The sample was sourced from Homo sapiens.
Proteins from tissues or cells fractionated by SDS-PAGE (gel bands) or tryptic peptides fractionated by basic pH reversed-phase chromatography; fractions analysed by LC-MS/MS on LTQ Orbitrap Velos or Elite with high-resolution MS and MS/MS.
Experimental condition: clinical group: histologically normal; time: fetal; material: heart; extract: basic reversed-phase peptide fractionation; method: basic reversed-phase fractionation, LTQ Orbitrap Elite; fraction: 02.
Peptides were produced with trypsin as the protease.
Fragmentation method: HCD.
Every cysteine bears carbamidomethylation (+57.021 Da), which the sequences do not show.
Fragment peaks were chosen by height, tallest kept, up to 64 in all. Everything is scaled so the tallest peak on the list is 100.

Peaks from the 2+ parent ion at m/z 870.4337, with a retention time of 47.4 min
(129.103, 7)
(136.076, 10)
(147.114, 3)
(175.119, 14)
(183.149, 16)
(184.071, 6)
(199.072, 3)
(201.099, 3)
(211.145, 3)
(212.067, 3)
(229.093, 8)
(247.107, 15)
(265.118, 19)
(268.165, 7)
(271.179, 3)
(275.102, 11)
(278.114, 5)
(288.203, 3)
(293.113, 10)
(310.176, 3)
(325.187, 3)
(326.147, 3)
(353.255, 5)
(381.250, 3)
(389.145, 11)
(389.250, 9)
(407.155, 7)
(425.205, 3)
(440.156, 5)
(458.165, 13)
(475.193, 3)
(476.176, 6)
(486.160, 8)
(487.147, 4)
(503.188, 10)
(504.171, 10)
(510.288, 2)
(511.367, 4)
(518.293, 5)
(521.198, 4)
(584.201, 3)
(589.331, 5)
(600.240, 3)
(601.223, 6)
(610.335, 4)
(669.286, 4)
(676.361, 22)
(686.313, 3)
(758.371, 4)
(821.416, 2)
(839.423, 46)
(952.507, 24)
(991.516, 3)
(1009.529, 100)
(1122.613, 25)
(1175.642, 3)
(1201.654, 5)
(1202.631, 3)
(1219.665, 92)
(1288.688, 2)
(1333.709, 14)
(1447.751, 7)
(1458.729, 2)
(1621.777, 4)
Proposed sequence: Q[Deamidated]YNNPIGLYSAETLR
Reliability: 99%
Alternatives: none
Modified residues: deamidation on Q1
Calculated mass: 1738.8526 Da
Precursor mass error: +0.1 ppm
Intensity explained: 82%
Bond coverage: 13 of 14
Organism: Homo sapiens
Measured neutral mass: 1738.853 Da
Fragment annotation:
y9	1009.529
y11	1219.665
y7	839.423
y10	1122.613
y8	952.507
y6	676.361
a2	265.118
int PI-CO	183.149
y1	175.119
y12	1333.709
b2-H2O	275.102
b3-H2O	389.145
b4-NH3	504.171
immonium Y	136.076
b2	293.113
b4-H2O	503.188
y3	389.250
int NN	229.093
b3	407.155
int PIG	268.165
y13	1447.751
b5-NH3	601.223
y5	589.331
y11-H2O	1201.654
y4	518.293
int YN	278.114
b4	521.198
y11++	610.335
y9-H2O	991.516
int NN-CO	201.099
y2	288.203
y11-NH3	1202.631
int PI	211.145
int PIGL	381.250
b5-H2O	600.240
int NNP	326.147
int NPI	325.187
y2-NH3	271.179
y7-H2O	821.416